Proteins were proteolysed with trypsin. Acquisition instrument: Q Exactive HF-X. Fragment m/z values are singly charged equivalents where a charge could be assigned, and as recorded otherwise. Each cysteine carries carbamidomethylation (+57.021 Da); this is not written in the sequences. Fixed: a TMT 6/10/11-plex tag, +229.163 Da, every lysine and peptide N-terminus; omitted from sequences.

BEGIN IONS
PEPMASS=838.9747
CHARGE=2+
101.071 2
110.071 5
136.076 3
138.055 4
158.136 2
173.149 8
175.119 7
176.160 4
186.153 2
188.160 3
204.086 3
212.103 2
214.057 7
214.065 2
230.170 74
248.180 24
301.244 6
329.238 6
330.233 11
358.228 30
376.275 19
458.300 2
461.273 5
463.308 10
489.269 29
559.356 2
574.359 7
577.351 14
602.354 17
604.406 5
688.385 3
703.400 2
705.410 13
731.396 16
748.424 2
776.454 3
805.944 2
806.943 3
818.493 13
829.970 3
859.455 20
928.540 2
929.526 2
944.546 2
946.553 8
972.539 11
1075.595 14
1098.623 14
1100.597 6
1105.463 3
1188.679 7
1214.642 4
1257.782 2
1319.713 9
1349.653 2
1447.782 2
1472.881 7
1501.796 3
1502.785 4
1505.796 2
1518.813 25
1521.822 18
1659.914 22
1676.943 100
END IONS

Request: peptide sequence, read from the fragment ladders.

The precursor ion (m/z 838.9747, charge 2+) has a neutral mass of 1675.935 Da.

Reading the y ions from the C-terminus, with water plus a proton (19.018) as the start:
y1 376.275: +357.257 = K(+229.16)
y2 463.308: +87.033 = S
y3 577.351: +114.043 = N
y4 705.410: +128.059 = Q
y5 818.493: +113.083 = L/I
y6 946.553: +128.060 = Q
y7 1075.595: +129.042 = E
y8 1188.679: +113.084 = L/I
y9 1319.713: +131.034 = M
Intact peptide (MH+) less the final y ion: 357.23 = Q with the terminal +229.16

The b series goes from the N-terminus, and its starting value is a proton (1.007):
b1 358.228: +357.221 = Q with the terminal +229.16
b2 489.269: +131.041 = M
b3 602.354: +113.085 = L/I
b4 731.396: +129.042 = E
b5 859.455: +128.059 = Q
b6 972.539: +113.084 = L/I
b7 1100.597: +128.058 = Q
b8 1214.642: +114.045 = N
Remaining mass between the last b ion and MH+ - H2O: 444.29 = possibly K(+229.16) + S

The peptide comes out as QMIEQLQNSK, calculated mass 1675.933 Da. The mass differences alone cannot distinguish L from I.

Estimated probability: 0.99
Fragment assignments: y1 at 376.275, y2 at 463.308, y3 at 577.351, y4 at 705.410, y5 at 818.493, y6 at 946.553, y7 at 1075.595, y8 at 1188.679, y9 at 1319.713, b1 at 358.228, b2 at 489.269, b3 at 602.354, b4 at 731.396, b5 at 859.455, b6 at 972.539, b7 at 1100.597, b8 at 1214.642, y4-NH3 at 688.385, y6-H2O at 928.540, y6-NH3 at 929.526, a1 at 330.233, a2 at 461.273, a3 at 574.359, a4 at 703.400, a6 at 944.546, precursor-H2O^2+ at 829.970, precursor at 1676.943, immonium Q at 101.071, cleaved tag at 230.170